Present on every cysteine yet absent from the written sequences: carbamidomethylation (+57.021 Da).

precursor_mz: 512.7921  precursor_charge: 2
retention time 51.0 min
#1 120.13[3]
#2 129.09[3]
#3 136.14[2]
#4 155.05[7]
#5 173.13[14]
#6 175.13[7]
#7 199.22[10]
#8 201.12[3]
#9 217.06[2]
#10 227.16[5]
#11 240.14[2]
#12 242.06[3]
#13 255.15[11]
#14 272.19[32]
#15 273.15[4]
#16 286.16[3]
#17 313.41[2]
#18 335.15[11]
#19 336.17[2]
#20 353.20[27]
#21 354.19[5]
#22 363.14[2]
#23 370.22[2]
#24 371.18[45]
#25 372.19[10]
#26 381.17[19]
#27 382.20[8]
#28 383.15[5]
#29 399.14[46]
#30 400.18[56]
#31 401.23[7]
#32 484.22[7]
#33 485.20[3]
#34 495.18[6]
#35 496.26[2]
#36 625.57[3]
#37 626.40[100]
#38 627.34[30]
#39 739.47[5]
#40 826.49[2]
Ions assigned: 175.13 (y1 +R), 272.19 (y2 +P), 400.18 (y3 +Q), 626.40 (y5 +II), 739.47 (y6 +I), 370.22 (y6++), 826.49 (y7 +S), 199.22 (b2 +[-17.0265]-QS), 286.16 (b3 +S), 399.14 (b4 +I), 255.15 (y2-NH3), 381.17 (b4-H2O), 495.18 (b5-NH3), 371.18 (a4), 401.23 (y3 iso1), 627.34 (y5 iso1)
Top candidate: [-17.0265]-QSSIIIQPR [almost certain]
Mass error: -1.6 ppm; Backbone bonds with an ion: 6 of 8; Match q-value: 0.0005; Precursor neutral mass: 1023.570 Da; Residues whose order the peaks leave open: Q1-S2

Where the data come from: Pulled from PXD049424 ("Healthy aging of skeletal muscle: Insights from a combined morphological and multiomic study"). The biological material was derived from Homo sapiens. The enzyme used for digestion was trypsin. Spectra were acquired by HCD fragmentation; the instrument was Orbitrap Fusion Lumos. Fragment masses are of low resolution, good to about 0.5 m/z.